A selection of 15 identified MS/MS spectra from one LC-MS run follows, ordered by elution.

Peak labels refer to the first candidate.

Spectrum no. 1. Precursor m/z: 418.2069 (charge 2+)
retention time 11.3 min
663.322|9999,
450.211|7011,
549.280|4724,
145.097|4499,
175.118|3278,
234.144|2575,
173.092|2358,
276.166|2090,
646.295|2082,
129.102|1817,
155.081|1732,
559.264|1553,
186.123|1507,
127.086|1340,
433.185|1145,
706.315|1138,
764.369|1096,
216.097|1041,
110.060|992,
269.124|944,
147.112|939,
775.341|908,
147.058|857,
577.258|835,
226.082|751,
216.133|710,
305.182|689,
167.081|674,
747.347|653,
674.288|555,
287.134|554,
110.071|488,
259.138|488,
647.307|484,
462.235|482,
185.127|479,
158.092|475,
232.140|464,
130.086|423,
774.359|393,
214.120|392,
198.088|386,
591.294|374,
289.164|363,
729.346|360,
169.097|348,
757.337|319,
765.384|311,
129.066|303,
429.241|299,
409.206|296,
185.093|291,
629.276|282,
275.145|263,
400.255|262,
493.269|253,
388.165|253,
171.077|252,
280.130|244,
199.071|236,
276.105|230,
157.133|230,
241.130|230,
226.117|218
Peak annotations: {"y1+": 175.12, "y2+": 276.17, "y3+": 450.21, "y4+": 549.28, "y4++": 275.15, "y5+": 663.32, "y6+": 764.37, "b2+": 173.09, "b3+": 287.13, "y1-NH3+": 158.09, "y3-NH3+": 433.19, "y5-NH3+": 646.30, "y6-NH3+": 747.35, "b2-H2O+": 155.08, "b3-H2O+": 269.12, "a2+": 145.10, "a3+": 259.14, "p-H2O++": 409.21, "internal NV-CO": 186.12, "internal TN-H2O": 198.09, "internal NV": 214.12, "internal TN": 216.10, "internal NVC[+71.0371]": 388.17}
Possible sequences: {"ATNVC[+71.0371]TR": "highly likely"}
Taxon: Homo sapiens

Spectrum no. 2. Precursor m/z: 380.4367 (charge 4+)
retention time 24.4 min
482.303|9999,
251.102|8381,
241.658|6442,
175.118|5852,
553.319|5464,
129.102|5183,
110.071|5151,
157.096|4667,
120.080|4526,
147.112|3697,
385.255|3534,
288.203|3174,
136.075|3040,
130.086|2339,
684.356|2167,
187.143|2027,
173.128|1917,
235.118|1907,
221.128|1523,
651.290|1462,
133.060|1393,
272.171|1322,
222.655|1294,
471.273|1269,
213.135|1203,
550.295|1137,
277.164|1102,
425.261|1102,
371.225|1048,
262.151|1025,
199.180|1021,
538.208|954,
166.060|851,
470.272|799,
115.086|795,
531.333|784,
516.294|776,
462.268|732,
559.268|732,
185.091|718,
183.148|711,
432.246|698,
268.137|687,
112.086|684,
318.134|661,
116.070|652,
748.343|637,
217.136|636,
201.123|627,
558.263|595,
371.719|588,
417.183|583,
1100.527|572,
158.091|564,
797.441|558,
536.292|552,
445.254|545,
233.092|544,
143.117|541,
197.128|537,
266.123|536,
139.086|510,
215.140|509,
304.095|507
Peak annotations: {"y1+": 175.12, "y2+": 288.20, "y3+": 425.26, "y3++": 213.14, "y5+": 553.32, "y5++": 277.16, "y6+": 684.36, "y7+": 797.44, "y9+": 1100.53, "b2+": 185.09, "y1-NH3+": 158.09, "y5-NH3+": 536.29, "a2+": 157.10, "internal AGH": 266.12, "internal PHC[+71.0371]E": 538.21, "internal PHC[+71.0371]EL": 651.29, "internal PPHC[+71.0371]EL": 748.34, "H immonium": 110.07, "R-NH3 immonium": 112.09}
Possible sequences: {"SPPHC[+71.0371]ELMAGHLR": "highly likely"}
Taxon: Homo sapiens

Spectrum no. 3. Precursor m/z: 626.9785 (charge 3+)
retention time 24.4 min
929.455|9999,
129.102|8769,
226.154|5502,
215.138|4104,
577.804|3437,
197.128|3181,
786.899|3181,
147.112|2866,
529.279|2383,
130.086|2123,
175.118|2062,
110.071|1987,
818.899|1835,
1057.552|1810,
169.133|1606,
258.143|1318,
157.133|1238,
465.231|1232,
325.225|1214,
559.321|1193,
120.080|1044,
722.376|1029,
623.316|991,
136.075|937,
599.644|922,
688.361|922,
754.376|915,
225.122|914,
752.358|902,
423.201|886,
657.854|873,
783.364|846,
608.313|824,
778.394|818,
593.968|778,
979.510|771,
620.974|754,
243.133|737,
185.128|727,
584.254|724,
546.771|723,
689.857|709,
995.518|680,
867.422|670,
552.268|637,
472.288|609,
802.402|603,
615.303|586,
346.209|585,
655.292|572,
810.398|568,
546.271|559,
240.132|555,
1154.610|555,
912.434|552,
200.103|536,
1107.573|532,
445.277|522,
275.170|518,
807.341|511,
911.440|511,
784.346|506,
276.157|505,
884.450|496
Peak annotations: {"y1+": 175.12, "y3+": 423.20, "y5+": 623.32, "y6+": 752.36, "y11++": 689.86, "y12++": 754.38, "y13++": 818.90, "y13+++": 546.27, "b2+": 243.13, "y4-CH4SO+": 472.29, "y5-CH4SO+": 559.32, "y6-CH4SO+": 688.36, "y7-CH4SO+": 802.40, "y11-CH4SO++": 657.85, "y12-CH4SO++": 722.38, "y13-CH4SO++": 786.90, "b2-H2O+": 225.12, "b7-H2O+": 867.42, "b8-H2O+": 995.52, "a2+": 215.14, "p-H2O+++": 620.97}
Possible sequences: {"ELEELRDKNESLTM[Oxidation]R": "almost certain"}
Cleavages seen: 7 of 14
Taxon: Homo sapiens
Residues the ladder does not order: E1-L2, L5-N9, S11-L12, T13-M14

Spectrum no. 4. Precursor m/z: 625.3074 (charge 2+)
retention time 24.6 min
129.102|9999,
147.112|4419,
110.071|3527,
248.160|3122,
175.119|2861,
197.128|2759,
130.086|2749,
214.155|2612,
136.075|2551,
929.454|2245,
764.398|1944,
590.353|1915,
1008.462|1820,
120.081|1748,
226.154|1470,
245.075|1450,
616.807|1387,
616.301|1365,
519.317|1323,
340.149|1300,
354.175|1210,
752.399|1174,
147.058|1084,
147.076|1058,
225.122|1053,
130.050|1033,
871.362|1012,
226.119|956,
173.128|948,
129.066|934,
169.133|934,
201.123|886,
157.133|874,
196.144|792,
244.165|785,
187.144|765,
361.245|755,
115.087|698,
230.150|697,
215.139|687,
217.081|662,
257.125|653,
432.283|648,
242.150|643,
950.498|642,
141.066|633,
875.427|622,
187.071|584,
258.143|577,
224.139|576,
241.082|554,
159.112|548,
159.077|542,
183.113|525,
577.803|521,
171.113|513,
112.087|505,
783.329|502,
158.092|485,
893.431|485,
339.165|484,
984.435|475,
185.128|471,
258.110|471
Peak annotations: {"y1+": 147.11, "y2+": 248.16, "y3+": 361.25, "y4+": 432.28, "y5+": 519.32, "y6+": 590.35, "y7+": 764.40, "y8+": 893.43, "y9+": 1008.46, "b2+": 242.15, "y1-H2O+": 129.10, "y1-NH3+": 130.09, "y2-H2O+": 230.15, "y8-H2O+": 875.43, "b2-H2O+": 224.14, "b2-NH3+": 225.12, "b3-H2O+": 339.17, "b3-NH3+": 340.15, "b8-H2O+": 871.36, "b9-H2O+": 984.44, "a2+": 214.16, "p-H2O++": 616.30, "p-NH3++": 616.81}
Possible sequences: {"QLDEC[+71.0371]ASAITK": "highly likely"}
Taxon: Homo sapiens

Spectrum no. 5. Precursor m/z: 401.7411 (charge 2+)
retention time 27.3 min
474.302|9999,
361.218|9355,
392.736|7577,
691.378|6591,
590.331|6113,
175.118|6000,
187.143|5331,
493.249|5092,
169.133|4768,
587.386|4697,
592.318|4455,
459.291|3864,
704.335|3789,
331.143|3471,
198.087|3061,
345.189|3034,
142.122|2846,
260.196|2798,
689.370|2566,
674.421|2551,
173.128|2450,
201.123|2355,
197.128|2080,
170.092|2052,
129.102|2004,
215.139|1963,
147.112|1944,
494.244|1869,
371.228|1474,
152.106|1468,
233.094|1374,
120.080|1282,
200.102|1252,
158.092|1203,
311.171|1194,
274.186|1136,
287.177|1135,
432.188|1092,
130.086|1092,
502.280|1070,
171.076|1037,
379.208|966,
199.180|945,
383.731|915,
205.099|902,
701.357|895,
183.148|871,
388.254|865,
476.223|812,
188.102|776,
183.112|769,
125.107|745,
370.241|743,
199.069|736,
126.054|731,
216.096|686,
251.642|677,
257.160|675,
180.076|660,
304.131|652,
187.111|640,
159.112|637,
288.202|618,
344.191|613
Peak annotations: {"y1+": 175.12, "y2+": 274.19, "y3+": 361.22, "y4+": 474.30, "y5+": 587.39, "y6+": 674.42, "b2+": 216.10, "y1-NH3+": 158.09, "y2-NH3+": 257.16, "y3-NH3+": 344.19, "b2-H2O+": 198.09, "b2-NH3+": 199.07, "b3-H2O+": 311.17, "a2+": 188.10, "p-H2O++": 392.74}
Possible sequences: {"QSILSVR": "almost certain"}
Cleavages seen: 6 of 6
Taxon: Homo sapiens
Residues the ladder does not order: none

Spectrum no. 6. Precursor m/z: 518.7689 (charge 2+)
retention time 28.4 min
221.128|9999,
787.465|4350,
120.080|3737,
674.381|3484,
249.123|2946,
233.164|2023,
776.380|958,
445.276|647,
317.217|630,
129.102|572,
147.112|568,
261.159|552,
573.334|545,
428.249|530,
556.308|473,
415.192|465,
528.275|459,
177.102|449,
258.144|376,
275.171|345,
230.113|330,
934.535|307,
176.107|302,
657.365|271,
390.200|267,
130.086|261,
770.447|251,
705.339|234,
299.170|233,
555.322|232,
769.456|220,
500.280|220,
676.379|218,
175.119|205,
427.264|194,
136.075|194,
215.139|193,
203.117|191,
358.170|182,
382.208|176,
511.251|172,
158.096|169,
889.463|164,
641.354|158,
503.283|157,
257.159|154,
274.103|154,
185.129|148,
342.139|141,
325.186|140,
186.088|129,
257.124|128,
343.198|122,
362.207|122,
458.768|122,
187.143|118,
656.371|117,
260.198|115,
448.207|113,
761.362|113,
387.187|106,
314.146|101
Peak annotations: {"y1+": 147.11, "y2+": 275.17, "y3+": 390.20, "y4+": 503.28, "y6+": 705.34, "y7+": 776.38, "y8+": 889.46, "b2+": 261.16, "y1-H2O+": 129.10, "y1-NH3+": 130.09, "y2-H2O+": 257.16, "y2-NH3+": 258.14, "a2+": 233.16, "internal ASD": 274.10, "internal LASD": 387.19, "F immonium": 120.08}
Possible sequences: {"FLASDLDQK": "almost certain"}
Cleavages seen: 7 of 8
Taxon: Homo sapiens
Residues the ladder does not order: S4-D5
Probable second peptide in the scan: TFITQQGIK [z=2] - b2+ 249.12, y2+ 260.20, y3+ 317.22, b3+ 362.21, y4+ 445.28, y5+ 573.33, y6+ 674.38, y7+ 787.47, y8+ 934.54

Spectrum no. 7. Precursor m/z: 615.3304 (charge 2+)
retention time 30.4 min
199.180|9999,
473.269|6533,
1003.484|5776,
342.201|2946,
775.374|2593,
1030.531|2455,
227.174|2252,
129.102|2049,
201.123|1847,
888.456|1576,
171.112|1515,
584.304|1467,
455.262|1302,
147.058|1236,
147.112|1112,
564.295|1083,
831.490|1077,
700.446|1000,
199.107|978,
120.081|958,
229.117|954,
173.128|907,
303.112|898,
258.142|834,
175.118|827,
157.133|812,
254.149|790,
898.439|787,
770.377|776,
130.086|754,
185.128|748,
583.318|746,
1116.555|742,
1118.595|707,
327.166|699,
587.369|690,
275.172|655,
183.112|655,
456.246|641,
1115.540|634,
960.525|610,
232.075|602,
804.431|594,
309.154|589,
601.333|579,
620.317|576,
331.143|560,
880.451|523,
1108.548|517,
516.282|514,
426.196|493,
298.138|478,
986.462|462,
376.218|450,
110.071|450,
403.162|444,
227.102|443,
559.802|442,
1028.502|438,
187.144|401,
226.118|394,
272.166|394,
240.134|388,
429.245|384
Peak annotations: {"y1+": 147.11, "y2+": 275.17, "y3+": 376.22, "y4+": 473.27, "y5+": 601.33, "y6+": 775.37, "y7+": 888.46, "y8+": 1003.48, "b2+": 227.17, "b3+": 342.20, "y1-H2O+": 129.10, "y1-NH3+": 130.09, "y2-NH3+": 258.14, "y4-H2O+": 455.26, "y4-NH3+": 456.25, "y5-H2O+": 583.32, "y5-NH3+": 584.30, "y8-NH3+": 986.46, "a2+": 199.18, "internal PT-CO": 171.11, "internal PT": 199.11, "internal ID-CO": 201.12, "internal QP": 226.12, "internal ID": 229.12, "internal C[+71.0371]Q": 303.11, "internal QPT-H2O": 309.15, "internal QPT": 327.17, "internal DLC[+71.0371]": 403.16}
Possible sequences: {"LIDLC[+71.0371]QPTQK": "highly likely"}
Taxon: Homo sapiens

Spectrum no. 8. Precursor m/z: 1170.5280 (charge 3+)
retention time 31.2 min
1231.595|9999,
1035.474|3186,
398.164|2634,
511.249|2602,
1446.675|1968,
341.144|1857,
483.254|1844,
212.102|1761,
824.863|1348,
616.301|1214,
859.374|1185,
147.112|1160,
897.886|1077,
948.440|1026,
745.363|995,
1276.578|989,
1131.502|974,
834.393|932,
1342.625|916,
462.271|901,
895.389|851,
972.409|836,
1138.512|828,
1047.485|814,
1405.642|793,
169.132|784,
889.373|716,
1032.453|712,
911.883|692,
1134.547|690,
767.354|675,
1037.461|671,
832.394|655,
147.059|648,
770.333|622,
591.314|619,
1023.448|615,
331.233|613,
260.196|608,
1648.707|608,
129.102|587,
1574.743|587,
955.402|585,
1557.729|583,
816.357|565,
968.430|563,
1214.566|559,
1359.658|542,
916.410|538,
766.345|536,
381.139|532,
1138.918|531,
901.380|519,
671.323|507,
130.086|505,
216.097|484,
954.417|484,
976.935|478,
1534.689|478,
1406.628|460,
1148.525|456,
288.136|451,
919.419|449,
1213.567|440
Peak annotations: {"y1+": 147.11, "y2+": 260.20, "y3+": 331.23, "y4+": 462.27, "y5+": 591.31, "y7+": 834.39, "y8+": 948.44, "y9+": 1035.47, "y10+": 1134.55, "y11+": 1231.60, "y11++": 616.30, "y12+": 1359.66, "y13+": 1446.68, "y14+": 1574.74, "b2+": 212.10, "b3+": 341.14, "b4+": 398.16, "b5+": 511.25, "b7+": 745.36, "b8+": 832.39, "b9+": 919.42, "b10+": 1047.49, "b11+": 1148.53, "b12+": 1276.58, "b13+": 1405.64, "b14++": 767.35, "b15+": 1648.71, "b15++": 824.86, "b16++": 911.88, "b17++": 968.43, "b18++": 1032.45, "y1-H2O+": 129.10, "y1-NH3+": 130.09, "y11-H2O+": 1213.57, "y11-NH3+": 1214.57, "y12-NH3+": 1342.63, "y12-H2O++": 671.32, "y14-NH3+": 1557.73, "b4-NH3+": 381.14, "b11-NH3+": 1131.50, "b15-NH3++": 816.36, "b18-H2O++": 1023.45, "a5+": 483.25, "internal SQ": 216.10, "internal C[+71.0371]L": 288.14}
Possible sequences: {"PNEGIPHSSQTQEQDC[+71.0371]LQSQPVSNNEEMAIK": "highly likely"}
Taxon: Homo sapiens

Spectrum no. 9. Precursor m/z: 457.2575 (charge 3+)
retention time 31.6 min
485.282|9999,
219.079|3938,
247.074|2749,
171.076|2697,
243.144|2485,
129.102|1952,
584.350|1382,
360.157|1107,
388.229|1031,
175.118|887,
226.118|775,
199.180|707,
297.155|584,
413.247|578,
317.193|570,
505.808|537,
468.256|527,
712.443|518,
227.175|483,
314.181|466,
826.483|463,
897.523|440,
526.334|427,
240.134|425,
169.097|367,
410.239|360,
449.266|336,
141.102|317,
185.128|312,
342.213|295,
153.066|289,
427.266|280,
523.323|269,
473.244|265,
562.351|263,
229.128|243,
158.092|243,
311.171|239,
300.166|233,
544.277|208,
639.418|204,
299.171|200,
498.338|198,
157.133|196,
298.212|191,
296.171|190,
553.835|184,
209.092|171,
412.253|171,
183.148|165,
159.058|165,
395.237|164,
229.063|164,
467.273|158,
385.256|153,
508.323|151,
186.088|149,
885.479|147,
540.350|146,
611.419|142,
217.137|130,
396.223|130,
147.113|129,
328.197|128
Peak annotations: {"y1+": 175.12, "y3+": 317.19, "y4+": 388.23, "y5+": 485.28, "y5++": 243.14, "y6+": 584.35, "y7+": 712.44, "y8+": 826.48, "y9+": 897.52, "y9++": 449.27, "y10++": 505.81, "y11++": 562.35, "b2+": 247.07, "b3+": 360.16, "b4+": 473.24, "b5+": 544.28, "b8+": 885.48, "y1-NH3+": 158.09, "y2-NH3+": 229.13, "y3-NH3+": 300.17, "y5-NH3+": 468.26, "y11-NH3++": 553.84, "b2-H2O+": 229.06, "a2+": 219.08, "internal PA-CO": 141.10, "internal LA-CO": 157.13, "internal PA": 169.10, "internal LA": 185.13, "internal AN": 186.09, "internal LL-CO": 199.18, "internal LL": 227.18, "internal PAA": 240.13, "internal LLA": 298.21, "internal LAN": 299.17, "internal PAAA": 311.17, "internal ANK": 314.18, "internal NKV": 342.21, "internal LLAN": 412.25, "internal ANKV": 413.25, "internal LANK": 427.27}
Possible sequences: {"DMLLANKVPAAAR": "almost certain"}
Cleavages seen: 10 of 12
Residues the ladder does not order: D1-M2

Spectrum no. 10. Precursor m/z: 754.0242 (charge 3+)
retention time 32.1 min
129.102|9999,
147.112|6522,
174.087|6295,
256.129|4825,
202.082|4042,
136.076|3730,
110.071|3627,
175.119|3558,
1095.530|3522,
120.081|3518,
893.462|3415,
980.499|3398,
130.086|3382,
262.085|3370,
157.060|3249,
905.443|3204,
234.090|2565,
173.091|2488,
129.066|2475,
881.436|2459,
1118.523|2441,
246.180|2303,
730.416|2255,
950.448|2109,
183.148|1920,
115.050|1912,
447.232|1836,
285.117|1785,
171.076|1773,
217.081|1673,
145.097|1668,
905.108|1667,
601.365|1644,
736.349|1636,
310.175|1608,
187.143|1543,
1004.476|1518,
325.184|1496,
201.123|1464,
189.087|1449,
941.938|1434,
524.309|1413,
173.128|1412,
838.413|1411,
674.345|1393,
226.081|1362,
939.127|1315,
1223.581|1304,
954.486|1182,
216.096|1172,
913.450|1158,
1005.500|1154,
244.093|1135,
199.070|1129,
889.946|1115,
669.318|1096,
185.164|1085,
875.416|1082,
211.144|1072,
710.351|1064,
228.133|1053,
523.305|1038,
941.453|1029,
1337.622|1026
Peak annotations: {"y1+": 147.11, "y2+": 310.18, "y3+": 447.23, "y8+": 1004.48, "y9+": 1118.52, "y16++": 950.45, "b2+": 262.09, "y1-H2O+": 129.10, "y1-NH3+": 130.09, "y16-H2O++": 941.45, "y16-NH3++": 941.94, "a2+": 234.09, "internal PLN": 325.18, "internal PLNTNE": 669.32, "H immonium": 110.07, "Y immonium": 136.08}
Possible sequences: {"SC[+71.0371]VPLNTNELNSNENIHYK": "highly likely"}
Taxon: Homo sapiens

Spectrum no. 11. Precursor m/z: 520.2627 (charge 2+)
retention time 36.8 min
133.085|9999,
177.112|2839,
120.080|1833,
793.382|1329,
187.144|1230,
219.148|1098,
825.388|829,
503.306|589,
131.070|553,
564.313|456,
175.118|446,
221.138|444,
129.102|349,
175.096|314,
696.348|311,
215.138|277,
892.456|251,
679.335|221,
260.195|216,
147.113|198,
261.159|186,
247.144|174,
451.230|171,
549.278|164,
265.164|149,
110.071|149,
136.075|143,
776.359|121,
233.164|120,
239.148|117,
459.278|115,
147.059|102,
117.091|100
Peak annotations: {"y1+": 175.12, "y4+": 549.28, "y5+": 696.35, "y6+": 825.39, "b2+": 215.14, "a2+": 187.14, "F immonium": 120.08}
Possible sequences: {"TLEFC[+71.0371]LSR": "highly likely"}
Taxon: Homo sapiens

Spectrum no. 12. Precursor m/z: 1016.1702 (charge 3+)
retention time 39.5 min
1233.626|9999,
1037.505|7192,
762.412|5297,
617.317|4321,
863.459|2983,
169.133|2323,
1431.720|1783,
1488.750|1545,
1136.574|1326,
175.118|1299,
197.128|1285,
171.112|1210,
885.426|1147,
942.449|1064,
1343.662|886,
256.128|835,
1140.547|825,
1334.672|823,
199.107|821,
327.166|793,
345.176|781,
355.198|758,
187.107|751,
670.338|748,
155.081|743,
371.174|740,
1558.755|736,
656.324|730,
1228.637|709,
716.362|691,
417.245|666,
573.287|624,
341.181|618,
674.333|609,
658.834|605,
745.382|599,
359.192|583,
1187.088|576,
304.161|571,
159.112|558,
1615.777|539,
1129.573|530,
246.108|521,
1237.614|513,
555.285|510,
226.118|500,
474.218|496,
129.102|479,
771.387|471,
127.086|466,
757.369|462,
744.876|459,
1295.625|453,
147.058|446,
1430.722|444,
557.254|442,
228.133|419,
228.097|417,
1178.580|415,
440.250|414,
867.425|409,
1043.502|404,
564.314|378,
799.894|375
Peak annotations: {"y1+": 175.12, "y2+": 304.16, "y3+": 417.25, "y4+": 564.31, "y6+": 762.41, "y7+": 863.46, "y8+": 1037.51, "y9+": 1136.57, "y10+": 1233.63, "y10++": 617.32, "y11+": 1334.67, "y12+": 1431.72, "y12++": 716.36, "y13+": 1488.75, "y13++": 744.88, "y21++": 1187.09, "y22++": 1237.61, "b2+": 187.11, "b4+": 345.18, "b6+": 573.29, "b7+": 674.33, "b8+": 771.39, "b11+": 1129.57, "b12+": 1228.64, "b13+": 1343.66, "b15+": 1558.76, "b16+": 1615.78, "y6-NH3+": 745.38, "y11-H2O++": 658.83, "y21-NH3++": 1178.58, "b3-H2O+": 226.12, "b4-H2O+": 327.17, "b5-H2O+": 440.25, "b7-H2O+": 656.32, "a2+": 159.11, "internal GP-CO": 127.09, "internal GP": 155.08, "internal PV-CO": 169.13, "internal TP-CO": 171.11, "internal PV": 197.13, "internal TP": 199.11, "internal SGT-H2O": 228.10, "internal SGT": 246.11, "internal GPT": 256.13, "internal EKT-H2O": 341.18, "internal PEK": 355.20, "internal EKT": 359.19, "internal PVC[+71.0371]": 371.17, "internal PEKTVD": 670.34}
Possible sequences: {"VSGTLDTPEKTVDSQGPTPVC[+71.0371]TPTFLER": "highly likely"}
Taxon: Homo sapiens

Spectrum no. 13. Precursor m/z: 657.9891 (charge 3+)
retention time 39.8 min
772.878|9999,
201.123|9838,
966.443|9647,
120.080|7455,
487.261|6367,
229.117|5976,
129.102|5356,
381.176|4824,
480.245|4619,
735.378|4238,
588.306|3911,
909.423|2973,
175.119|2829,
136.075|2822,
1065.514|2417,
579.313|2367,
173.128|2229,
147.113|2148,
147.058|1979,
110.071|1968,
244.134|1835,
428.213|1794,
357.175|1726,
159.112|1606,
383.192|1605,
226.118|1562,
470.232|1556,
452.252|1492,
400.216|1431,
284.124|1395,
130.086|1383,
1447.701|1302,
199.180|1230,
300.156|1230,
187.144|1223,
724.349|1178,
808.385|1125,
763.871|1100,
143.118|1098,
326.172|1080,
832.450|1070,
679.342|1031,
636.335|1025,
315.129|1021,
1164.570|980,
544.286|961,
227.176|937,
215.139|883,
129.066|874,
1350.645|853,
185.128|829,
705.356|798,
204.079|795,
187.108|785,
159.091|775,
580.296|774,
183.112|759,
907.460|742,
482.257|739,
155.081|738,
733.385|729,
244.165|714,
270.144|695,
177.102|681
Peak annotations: {"y1+": 175.12, "y4+": 487.26, "y4++": 244.13, "y5+": 588.31, "y6+": 735.38, "y7+": 909.42, "y8+": 966.44, "y9+": 1065.51, "y10+": 1164.57, "y12+": 1350.65, "y13+": 1447.70, "y13++": 724.35, "y14++": 772.88, "b2+": 229.12, "b3+": 300.16, "b4+": 357.18, "b5+": 428.21, "b8+": 679.34, "b9+": 808.39, "b10+": 907.46, "y4-NH3+": 470.23, "y14-H2O++": 763.87, "a2+": 201.12, "a5+": 400.22, "internal AG": 129.07, "internal PG": 155.08, "internal LA": 185.13, "internal PQ": 226.12, "internal PGE": 284.12, "internal PPGE": 381.18, "internal PGEV": 383.19, "internal PPGEV": 480.25, "internal PGEVV": 482.26, "internal PPGEVV": 579.31, "F immonium": 120.08}
Possible sequences: {"DLAGAPPGEVVGC[+71.0371]FTPQSR": "highly likely"}
Taxon: Homo sapiens

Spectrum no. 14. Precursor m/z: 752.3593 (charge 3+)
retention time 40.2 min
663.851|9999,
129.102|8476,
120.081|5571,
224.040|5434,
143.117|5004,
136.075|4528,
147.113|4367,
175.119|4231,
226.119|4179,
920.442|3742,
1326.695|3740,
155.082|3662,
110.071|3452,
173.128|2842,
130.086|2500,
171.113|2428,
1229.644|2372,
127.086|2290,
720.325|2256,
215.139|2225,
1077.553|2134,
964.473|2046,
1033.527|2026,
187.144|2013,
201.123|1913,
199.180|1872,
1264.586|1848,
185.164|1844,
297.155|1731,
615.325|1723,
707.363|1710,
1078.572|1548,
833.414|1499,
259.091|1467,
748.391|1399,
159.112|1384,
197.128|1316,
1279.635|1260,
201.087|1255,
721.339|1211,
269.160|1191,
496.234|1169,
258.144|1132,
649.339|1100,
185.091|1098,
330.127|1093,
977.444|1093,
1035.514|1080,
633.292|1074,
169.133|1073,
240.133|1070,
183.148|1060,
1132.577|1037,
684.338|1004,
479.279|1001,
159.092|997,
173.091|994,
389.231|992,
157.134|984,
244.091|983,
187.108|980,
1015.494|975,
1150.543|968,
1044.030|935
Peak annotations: {"y1+": 175.12, "y3+": 496.23, "y4+": 633.29, "y5+": 720.33, "y6+": 833.41, "y7+": 920.44, "y8+": 1033.53, "y9+": 1132.58, "y10+": 1229.64, "y10++": 615.33, "y11+": 1326.70, "y11++": 663.85, "y12++": 707.36, "y18++": 1015.49, "b2+": 155.08, "b3+": 226.12, "b4+": 297.16, "a2+": 127.09, "a4+": 269.16, "internal PV-CO": 169.13, "internal AE-CO": 173.09, "internal LS-CO": 173.13, "internal SP": 185.09, "internal PV": 197.13, "internal AE": 201.09, "internal LS": 201.12, "internal PAA": 240.13, "internal EE": 259.09, "internal AEE": 330.13, "H immonium": 110.07, "F immonium": 120.08}
Possible sequences: {"GPAAEEEASSPPVLSLSHFC[+71.0371]R": "highly likely"}
Taxon: Homo sapiens

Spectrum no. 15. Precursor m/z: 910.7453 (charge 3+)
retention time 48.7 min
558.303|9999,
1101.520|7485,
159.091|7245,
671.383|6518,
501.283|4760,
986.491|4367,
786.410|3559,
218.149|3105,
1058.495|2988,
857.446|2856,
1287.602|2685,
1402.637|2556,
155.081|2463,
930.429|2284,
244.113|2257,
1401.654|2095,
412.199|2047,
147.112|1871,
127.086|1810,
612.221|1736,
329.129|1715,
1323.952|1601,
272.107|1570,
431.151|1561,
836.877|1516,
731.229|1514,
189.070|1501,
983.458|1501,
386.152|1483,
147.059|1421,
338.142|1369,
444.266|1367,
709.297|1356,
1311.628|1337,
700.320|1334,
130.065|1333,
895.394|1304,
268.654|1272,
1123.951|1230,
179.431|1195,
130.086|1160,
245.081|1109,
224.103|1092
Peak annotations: {"y1+": 147.11, "y2+": 218.15, "y4+": 501.28, "y5+": 558.30, "y6+": 671.38, "y7+": 786.41, "y8+": 857.45, "y9+": 986.49, "y10+": 1101.52, "y11+": 1287.60, "y12+": 1401.65, "y14++": 836.88, "b2+": 189.07, "b10+": 930.43, "b12+": 1058.50, "y1-NH3+": 130.09, "b11-H2O+": 983.46, "internal GP-CO": 127.09, "internal GP": 155.08, "internal PC[+71.0371]-CO": 244.11, "internal PC[+71.0371]": 272.11, "internal GPC[+71.0371]": 329.13, "internal PC[+71.0371]N": 386.15, "internal GPWA": 412.20, "W immonium": 159.09}
Possible sequences: {"MGIGLGSENAAGPC[+71.0371]NWDEADIGPWAK": "highly likely"}
Taxon: Homo sapiens

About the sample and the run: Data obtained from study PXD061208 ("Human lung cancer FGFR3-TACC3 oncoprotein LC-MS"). organism=Homo sapiens. The study looks for interaction partners that may mediate oncogenesis driven by the FGFR3-TACC3 fusion in lung cancer. FLAG immunoprecipitates from A549 cells expressing FGFR3 or one of two FGFR3-TACC3 fusion variants (FTS, FTL) were analysed by label-free quantitative proteomics. Experimental condition: strain: A549; material: cell lysate immunoprecipitate; genotype: FGFR3 overexpression; extract: anti-FLAG immunoprecipitation. Protein digestion was performed with trypsin. The instrument was Orbitrap Exploris 480, and the fragmentation method was HCD.